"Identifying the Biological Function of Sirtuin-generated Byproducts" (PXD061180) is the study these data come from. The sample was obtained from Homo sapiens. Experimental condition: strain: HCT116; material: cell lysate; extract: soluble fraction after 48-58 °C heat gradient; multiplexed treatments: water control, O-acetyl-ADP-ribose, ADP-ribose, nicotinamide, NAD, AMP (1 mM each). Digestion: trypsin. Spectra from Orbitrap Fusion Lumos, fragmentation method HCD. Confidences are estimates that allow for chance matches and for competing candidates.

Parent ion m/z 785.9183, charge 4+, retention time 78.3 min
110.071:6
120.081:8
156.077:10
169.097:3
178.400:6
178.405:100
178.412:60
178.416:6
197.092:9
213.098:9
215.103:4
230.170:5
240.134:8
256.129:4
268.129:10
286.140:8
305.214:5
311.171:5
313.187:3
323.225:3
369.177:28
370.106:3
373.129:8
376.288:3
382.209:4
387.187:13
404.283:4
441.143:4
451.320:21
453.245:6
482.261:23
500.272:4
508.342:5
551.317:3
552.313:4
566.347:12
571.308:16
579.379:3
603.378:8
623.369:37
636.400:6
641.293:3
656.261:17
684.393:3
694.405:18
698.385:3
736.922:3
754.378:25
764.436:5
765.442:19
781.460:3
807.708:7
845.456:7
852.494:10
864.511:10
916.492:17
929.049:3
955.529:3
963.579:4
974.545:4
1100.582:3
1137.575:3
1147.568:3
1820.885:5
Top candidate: [+42.0106]-ATATIALQVNGQQGGGSEPAAAAAVVAAGDK[+304.2071] - probable
Mods: acetylation on the N-terminus and a TMTpro tag on K31
Calculated monoisotopic mass: 3139.6434 Da
Error: +0.2 ppm
Share of listed intensity explained: 41%
Bond coverage: 13 of 30
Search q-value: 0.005
Precursor neutral mass: 3139.644 Da
Residues the ladder does not order: A1-T2, Q8-A24
Ion assignments: y3 623.369, b4-H2O 369.177, b5-H2O 482.261, y1 451.320, y5 765.442, y4 694.405, b6 571.308, b4 387.187, y2 566.347, b3-H2O 268.129, y6 864.511, b2-H2O 197.092, b3 286.140, PAA internal 240.134, PAAAAA internal 453.245, cleaved tag 305.214, PAAA internal 311.171, b5 500.272, PAAAA internal 382.209, b2 215.103, y7 963.579, b7 684.393, ALQ internal 313.187